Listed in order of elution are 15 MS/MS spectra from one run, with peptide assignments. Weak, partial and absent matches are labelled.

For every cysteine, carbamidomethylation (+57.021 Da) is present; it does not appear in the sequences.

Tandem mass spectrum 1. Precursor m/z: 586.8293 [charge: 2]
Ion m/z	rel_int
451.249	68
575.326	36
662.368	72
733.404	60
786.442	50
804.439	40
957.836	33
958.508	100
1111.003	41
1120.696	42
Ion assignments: y_6 at 662.368 | y_7 at 733.404 | y_8 at 804.439 | y_9^2 at 451.249 | y_10 at 958.508 | y_8-H2O at 786.442
Interpretation: ITGPAAGVMTVR
ID confidence: 45%
Lower-ranked matches: LTGPAAGVMTVR (45%)
Mass alone cannot separate the I and L versions.
Observed mass: 1171.644 Da

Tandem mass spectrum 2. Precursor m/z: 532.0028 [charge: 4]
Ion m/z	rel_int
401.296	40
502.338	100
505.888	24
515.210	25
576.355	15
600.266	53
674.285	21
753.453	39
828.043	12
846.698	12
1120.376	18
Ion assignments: y_4 at 502.338 | b_8^2 at 515.210 | b_10^2 at 600.266
Interpretation: SPYEYHHDLGM[Oxidation]NYTLIR
ID confidence: 60%
Observed mass: 2123.982 Da

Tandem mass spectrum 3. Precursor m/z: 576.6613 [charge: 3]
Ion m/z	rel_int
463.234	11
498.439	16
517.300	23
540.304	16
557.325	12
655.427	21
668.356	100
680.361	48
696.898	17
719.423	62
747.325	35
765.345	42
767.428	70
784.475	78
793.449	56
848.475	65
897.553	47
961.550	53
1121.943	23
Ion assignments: y_6 at 719.423 | y_7 at 848.475 | y_8 at 961.550 | y_12^2 at 696.898 | b_5 at 540.304 | b_6 at 668.356 | b_7 at 767.428 | y_6-CH4SO at 655.427 | y_7-CH4SO at 784.475
Interpretation: HVVFGQVIEGM[Oxidation]KLVR
ID confidence: 90%
Theoretical neutral mass: 1726.9552 Da
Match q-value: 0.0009
Observed mass: 1726.962 Da

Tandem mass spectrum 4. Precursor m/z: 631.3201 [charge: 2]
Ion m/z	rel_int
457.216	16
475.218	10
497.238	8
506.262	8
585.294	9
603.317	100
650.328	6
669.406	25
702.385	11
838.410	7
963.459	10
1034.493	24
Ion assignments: y_4 at 506.262 | y_5 at 603.317 | y_6 at 702.385 | y_8 at 963.459 | y_9 at 1034.493 | y_5-H2O at 585.294
Interpretation: NIANM[Oxidation]VPPFDK
ID confidence: 99%
Theoretical neutral mass: 1260.6173 Da
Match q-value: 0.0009
Observed mass: 1260.626 Da

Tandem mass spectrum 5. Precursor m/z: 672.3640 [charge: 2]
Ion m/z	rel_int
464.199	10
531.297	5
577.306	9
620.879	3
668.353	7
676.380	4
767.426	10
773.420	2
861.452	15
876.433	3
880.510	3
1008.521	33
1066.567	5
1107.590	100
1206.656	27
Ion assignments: y_5 at 577.306 | y_6 at 676.380 | y_8 at 861.452 | y_9 at 1008.521 | y_10 at 1107.590 | y_11 at 1206.656 | b_6 at 668.353 | b_7 at 767.426 | b_8 at 880.510 | b_10 at 1066.567
Interpretation: HVVFGQVIEGMK
ID confidence: 99%
Theoretical neutral mass: 1342.7067 Da
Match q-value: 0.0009
Observed mass: 1342.713 Da

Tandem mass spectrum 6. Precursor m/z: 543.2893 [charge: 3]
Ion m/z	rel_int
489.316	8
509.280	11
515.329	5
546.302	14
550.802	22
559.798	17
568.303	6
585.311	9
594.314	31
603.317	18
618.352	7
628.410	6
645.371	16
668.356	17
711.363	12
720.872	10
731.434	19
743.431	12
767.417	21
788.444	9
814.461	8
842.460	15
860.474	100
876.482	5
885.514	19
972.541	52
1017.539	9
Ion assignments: b_7 at 788.444 | b_10 at 1017.539 | b_10^2 at 509.280 | b_11^2 at 559.798 | b_12^2 at 603.317 | b_11-H2O^2 at 550.802 | b_12-H2O^2 at 594.314 | b_14-H2O^2 at 711.363
Interpretation: GARKFVESAATSFSVA
ID confidence: 90%
Theoretical neutral mass: 1626.8366 Da
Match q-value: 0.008
Observed mass: 1626.846 Da

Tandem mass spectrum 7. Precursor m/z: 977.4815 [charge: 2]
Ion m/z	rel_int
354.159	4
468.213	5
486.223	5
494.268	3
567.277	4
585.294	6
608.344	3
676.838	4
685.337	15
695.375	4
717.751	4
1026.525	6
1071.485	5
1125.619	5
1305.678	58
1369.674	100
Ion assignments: y_5 at 608.344 | y_6 at 695.375 | y_9 at 1026.525 | y_12 at 1369.674 | y_12^2 at 685.337 | b_4 at 486.223 | b_5 at 585.294 | y_12-CH4SO at 1305.678 | b_4-H2O at 468.213 | b_5-H2O at 567.277
Interpretation: ELENVPM[Oxidation]VTTESGLQYK
ID confidence: 90%
Theoretical neutral mass: 1952.9401 Da
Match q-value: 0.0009
Observed mass: 1952.948 Da

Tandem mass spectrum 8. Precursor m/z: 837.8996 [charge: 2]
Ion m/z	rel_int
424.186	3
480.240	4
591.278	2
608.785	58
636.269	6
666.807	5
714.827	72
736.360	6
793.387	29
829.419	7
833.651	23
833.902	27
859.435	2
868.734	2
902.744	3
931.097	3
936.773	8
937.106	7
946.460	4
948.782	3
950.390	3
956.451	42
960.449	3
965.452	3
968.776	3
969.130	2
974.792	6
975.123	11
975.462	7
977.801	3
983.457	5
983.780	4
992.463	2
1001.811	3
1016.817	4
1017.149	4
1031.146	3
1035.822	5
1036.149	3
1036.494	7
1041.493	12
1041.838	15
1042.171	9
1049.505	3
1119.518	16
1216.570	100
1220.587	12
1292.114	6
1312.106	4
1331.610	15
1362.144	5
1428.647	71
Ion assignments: y_4 at 480.240 | y_7 at 736.360 | y_8 at 793.387 | y_9 at 956.451 | y_10 at 1119.518 | y_11 at 1216.570 | y_11^2 at 608.785 | y_12 at 1331.610 | y_13 at 1428.647 | y_13^2 at 714.827 | y_5-NH3 at 591.278 | int(PYY) at 424.186 | int(PDPYY) at 636.269
Interpretation: FVPDPYYGGAQGFEK
ID confidence: 99%
Theoretical neutral mass: 1673.7726 Da
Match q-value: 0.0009
Observed mass: 1673.785 Da

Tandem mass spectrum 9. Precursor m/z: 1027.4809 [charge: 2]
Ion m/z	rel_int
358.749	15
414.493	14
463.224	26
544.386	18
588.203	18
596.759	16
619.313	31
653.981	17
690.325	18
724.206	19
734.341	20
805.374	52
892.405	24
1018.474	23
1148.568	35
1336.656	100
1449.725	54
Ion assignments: y_4 at 463.224 | y_6 at 619.313 | y_7 at 734.341 | y_8 at 805.374 | y_11 at 1148.568 | y_13 at 1336.656 | y_14 at 1449.725 | b_5-NH3 at 588.203 | p-H2O^2 at 1018.474
Interpretation: QM[Oxidation]AEEITSMLVADGVSNDK
ID confidence: 90%
Theoretical neutral mass: 2052.9344 Da
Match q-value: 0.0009
Observed mass: 2052.947 Da

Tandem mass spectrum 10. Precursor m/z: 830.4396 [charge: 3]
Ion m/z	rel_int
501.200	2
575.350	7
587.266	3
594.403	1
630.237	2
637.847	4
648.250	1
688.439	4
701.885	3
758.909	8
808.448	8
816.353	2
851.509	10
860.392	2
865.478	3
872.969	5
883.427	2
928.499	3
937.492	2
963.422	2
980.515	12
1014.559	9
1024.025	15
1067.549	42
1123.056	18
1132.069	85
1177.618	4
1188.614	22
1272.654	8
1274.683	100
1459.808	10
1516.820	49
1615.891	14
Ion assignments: no ion series assigned
Interpretation: no confident match
Observed mass: 2488.297 Da

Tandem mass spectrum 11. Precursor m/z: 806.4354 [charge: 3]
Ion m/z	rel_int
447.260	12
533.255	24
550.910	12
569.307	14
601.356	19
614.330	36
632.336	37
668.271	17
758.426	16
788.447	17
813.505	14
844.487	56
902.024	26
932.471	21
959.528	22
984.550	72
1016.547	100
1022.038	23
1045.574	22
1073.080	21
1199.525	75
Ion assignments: no ion series assigned
Interpretation: not identified
Observed mass: 2416.284 Da

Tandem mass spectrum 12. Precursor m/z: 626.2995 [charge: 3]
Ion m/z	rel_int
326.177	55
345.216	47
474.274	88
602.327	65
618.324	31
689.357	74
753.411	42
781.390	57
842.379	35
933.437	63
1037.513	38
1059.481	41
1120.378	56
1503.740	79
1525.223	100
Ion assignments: y_4 at 474.274 | y_5 at 602.327 | y_6 at 689.357 | y_8 at 933.437 | b_6 at 781.390 | b_8 at 1059.481
Interpretation: YPFPYLYDESQEVAR
ID confidence: 90%
Theoretical neutral mass: 1875.8679 Da
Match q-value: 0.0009
Observed mass: 1875.877 Da

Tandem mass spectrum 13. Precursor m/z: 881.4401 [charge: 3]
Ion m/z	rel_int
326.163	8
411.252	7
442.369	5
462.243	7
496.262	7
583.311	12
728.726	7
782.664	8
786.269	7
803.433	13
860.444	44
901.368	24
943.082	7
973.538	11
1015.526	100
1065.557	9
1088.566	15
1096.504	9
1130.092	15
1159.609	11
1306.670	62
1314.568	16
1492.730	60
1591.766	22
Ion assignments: no ion series assigned
Interpretation: no confident match
Observed mass: 2641.298 Da

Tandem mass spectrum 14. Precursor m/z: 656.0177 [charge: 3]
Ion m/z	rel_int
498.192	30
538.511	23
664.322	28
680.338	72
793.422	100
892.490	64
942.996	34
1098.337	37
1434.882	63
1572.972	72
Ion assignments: y_6 at 680.338 | y_7 at 793.422 | y_8 at 892.490 | b_6 at 664.322
Interpretation: LQYTSAPDVVVLFEAASR
ID confidence: 60%
Observed mass: 1965.031 Da

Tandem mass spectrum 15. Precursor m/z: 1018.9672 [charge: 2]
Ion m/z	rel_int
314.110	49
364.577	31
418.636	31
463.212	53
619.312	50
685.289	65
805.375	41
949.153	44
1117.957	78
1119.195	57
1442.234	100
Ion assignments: y_4 at 463.212 | y_6 at 619.312 | y_8 at 805.375 | b_6 at 685.289
Interpretation: [Gln->pyro-Glu]-QMAEEITSM[Oxidation]LVADGVSNDK
ID confidence: 60%
Observed mass: 2035.920 Da

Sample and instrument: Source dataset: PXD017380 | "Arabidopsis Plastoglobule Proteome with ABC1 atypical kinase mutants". This sample is of Arabidopsis thaliana origin. Conditions of this sample: strain: Col-0; time: 2.5 weeks growth; medium: soil, 16 hour photoperiod. The peptides result from digestion with trypsin. The instrument in this experiment was Q Exactive.